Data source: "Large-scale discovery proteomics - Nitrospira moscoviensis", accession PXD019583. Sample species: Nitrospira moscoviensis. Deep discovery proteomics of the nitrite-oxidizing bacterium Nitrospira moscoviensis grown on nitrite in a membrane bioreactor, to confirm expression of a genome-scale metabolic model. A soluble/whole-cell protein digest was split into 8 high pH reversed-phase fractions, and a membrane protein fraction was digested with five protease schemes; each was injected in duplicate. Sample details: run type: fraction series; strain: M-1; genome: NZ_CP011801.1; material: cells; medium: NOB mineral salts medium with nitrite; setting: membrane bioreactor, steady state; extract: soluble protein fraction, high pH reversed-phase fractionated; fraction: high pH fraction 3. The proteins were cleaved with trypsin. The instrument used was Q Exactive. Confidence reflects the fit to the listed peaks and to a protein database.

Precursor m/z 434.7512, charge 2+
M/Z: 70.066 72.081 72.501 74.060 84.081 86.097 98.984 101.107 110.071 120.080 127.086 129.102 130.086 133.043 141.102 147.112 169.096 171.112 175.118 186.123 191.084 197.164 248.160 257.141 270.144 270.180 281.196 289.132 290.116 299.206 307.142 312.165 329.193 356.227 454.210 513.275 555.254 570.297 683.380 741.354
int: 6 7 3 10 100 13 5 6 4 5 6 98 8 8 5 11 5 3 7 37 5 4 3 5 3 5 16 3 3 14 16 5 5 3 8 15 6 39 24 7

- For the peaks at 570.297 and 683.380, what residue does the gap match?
  Between the peaks lies a gap of 113.083, matching leucine or isoleucine (L/I), for which the residue mass is 113.084.

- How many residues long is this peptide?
  Length: 9 residues.

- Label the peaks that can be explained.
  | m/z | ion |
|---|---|
| 70.066 | imm(P) |
| 84.081 | imm(K-NH3) |
| 86.097 | imm(L/I) |
| 101.107 | imm(K) |
| 169.096 | b2-NH3 |
| 175.118 | y1 |
| 186.123 | b2 |
| 257.141 | y5^2 |
| 281.196 | b3-H2O |
| 299.206 | b3 |
| 312.165 | y3-NH3 |
| 329.193 | y3 |
| 356.227 | b4 |
| 513.275 | y5 |
| 570.297 | y6 |
| 683.380 | y7 |

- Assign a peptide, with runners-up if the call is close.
  GKLGPSPGR (99%)